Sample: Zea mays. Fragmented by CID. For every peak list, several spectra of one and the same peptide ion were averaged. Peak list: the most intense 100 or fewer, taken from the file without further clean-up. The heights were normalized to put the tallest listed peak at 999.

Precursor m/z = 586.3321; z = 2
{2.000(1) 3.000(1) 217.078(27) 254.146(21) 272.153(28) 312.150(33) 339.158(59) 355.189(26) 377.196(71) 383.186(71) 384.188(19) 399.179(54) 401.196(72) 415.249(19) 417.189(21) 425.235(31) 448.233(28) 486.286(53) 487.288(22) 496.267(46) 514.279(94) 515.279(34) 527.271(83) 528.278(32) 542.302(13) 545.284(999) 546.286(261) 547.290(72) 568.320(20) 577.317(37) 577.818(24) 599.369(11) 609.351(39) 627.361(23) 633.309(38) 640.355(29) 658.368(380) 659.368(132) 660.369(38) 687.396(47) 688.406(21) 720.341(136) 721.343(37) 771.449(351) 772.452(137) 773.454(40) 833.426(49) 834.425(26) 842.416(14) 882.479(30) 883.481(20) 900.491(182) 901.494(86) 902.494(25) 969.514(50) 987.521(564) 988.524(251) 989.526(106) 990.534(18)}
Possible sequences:
#1 ALSELIPATEK 99%
Modified residues: none | Molecular formula: C52H90N12O18 | Theoretical neutral mass: 1170.6496 Da | Order taken from the database: A1-L2, T9-K11
Peak identities:
- int(SE), 217.078
- b3-H2O, 254.146
- b3, 272.153
- y3, 377.196
- b4-H2O, 383.186
- b4-H2O 13C, 384.188
- int(PATE), 399.179
- b4, 401.196
- y4, 448.233
- a5, 486.286
- a5 13C, 487.288
- b5-H2O, 496.267
- b5, 514.279
- b5 13C, 515.279
- y5-H2O, 527.271
- y5-H2O 13C, 528.278
- y5, 545.284
- y5 13C, 546.286
- y5 13C2, 547.290
- precursor-H2O++, 577.317
- precursor-H2O++ 13C, 577.818
- a6, 599.369
- b6-H2O, 609.351
- b6, 627.361
- y6-H2O, 640.355
- y6, 658.368
- y6 13C, 659.368
- y6 13C2, 660.369
- y7, 771.449
- y7 13C, 772.452
- y7 13C2, 773.454
- y8-H2O, 882.479
- y8-H2O 13C, 883.481
- y8, 900.491
- y8 13C, 901.494
- y8 13C2, 902.494
- y9-H2O, 969.514
- y9, 987.521
- y9 13C, 988.524
- y9 13C2, 989.526
- y9 13C3, 990.534